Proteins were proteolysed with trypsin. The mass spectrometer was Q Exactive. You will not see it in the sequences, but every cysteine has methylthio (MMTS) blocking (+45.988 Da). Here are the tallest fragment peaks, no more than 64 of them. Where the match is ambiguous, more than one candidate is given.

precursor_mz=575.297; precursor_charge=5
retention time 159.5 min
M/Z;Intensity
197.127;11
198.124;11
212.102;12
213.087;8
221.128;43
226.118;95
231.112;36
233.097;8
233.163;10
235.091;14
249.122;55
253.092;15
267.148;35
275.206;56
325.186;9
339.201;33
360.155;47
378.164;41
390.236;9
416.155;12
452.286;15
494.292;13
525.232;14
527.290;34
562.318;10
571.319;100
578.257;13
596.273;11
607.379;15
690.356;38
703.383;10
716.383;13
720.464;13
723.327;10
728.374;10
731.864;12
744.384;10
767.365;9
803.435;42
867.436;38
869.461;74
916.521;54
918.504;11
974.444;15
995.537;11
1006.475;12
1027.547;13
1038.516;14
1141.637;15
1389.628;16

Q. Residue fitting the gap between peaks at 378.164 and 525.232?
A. Observed difference: 147.068. Matching residue: phenylalanine (F). Residue mass: 147.068.

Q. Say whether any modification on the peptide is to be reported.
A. Nope.

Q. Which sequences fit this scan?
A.
1. FTEFAAEIEHDVQTLPQILYHDKK: high

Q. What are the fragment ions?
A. 198.12 = internal PQ-CO | 221.13 = a2 | 226.12 = internal PQ | 231.11 = b2-H2O | 249.12 = b2 | 253.09 = internal HD | 275.21 = y2 | 339.20 = internal LPQ | 360.16 = b3-H2O | 378.16 = b3 | 390.24 = y3 | 416.16 = internal YHD | 452.29 = internal LPQI | 525.23 = b4 | 527.29 = y4 | 562.32 = y9-H2O++ | 571.32 = y9++ | 578.26 = b5-H2O | 596.27 = b5 | 690.36 = y5 | 803.44 = y6 | 916.52 = y7 | 1027.55 = y8-NH3 | 1141.64 = y9 | 1389.63 = b12
Likely co-fragmented peptide: GKQSLETICLLLAYK [z=3] - 494.29 = y4 | 607.38 = y5 | 720.46 = y6 | 744.38 = b7 | 869.46 = y7